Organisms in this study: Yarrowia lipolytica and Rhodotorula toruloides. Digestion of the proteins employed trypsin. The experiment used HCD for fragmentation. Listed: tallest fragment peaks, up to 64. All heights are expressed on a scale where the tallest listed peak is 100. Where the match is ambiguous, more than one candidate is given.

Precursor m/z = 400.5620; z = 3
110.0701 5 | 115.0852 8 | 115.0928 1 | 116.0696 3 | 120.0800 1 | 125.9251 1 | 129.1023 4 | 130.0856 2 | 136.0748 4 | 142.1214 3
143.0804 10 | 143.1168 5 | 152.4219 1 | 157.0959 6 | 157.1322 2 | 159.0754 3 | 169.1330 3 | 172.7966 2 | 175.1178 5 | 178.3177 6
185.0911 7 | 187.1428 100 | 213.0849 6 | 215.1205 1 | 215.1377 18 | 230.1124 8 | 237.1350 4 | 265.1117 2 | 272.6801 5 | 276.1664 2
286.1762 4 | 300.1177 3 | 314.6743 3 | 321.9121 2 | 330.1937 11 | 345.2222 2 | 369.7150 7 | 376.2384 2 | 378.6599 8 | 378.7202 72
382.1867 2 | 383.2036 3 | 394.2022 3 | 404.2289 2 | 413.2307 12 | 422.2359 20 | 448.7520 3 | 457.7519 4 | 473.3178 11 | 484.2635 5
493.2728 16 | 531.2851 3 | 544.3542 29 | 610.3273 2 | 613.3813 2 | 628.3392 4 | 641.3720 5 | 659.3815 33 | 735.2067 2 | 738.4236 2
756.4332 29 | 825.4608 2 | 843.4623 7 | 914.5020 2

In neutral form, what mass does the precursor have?
1198.664 Da, calculated as (m/z − 1.00728) × 3.

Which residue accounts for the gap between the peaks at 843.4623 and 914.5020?
gap=71.0397; residue=alanine (A); residue mass=71.0371

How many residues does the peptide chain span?
The peptide has 12 residues.

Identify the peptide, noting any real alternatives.
1. TLAASPDAGLRK | almost certain, 99%

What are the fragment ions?
115.09,internal AA-CO
129.10,y1-H2O
130.09,y1-NH3
143.08,internal AA
157.10,internal SP-CO
159.08,internal AS
185.09,internal SP
187.14,a2
213.08,internal PD
215.14,b2
230.11,internal AAS
272.68,y5(2+)
286.18,b3
300.12,internal SPD
330.19,y6(2+)
369.72,y7-H2O(2+)
378.72,y7(2+)
413.23,y8-H2O(2+)
422.24,y8(2+)
448.75,y9-H2O(2+)
457.75,y9(2+)
473.32,y4
484.26,y10-H2O(2+)
493.27,y10(2+)
544.35,y5
610.33,internal PDAGLR
641.37,y6-H2O
659.38,y6
738.42,y7-H2O
756.43,y7
825.46,y8-H2O
843.46,y8
914.50,y9

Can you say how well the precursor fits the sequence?
The deviation from the calculated m/z of 400.5629 is -2.3 ppm.

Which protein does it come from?
RHTO0S04e09758g1_1 (RHTO0S_04e09758g, A0A061AQ89, Rhodotorula toruloides), residues 363 to 374; the same sequence is also encoded elsewhere (other genes: 2).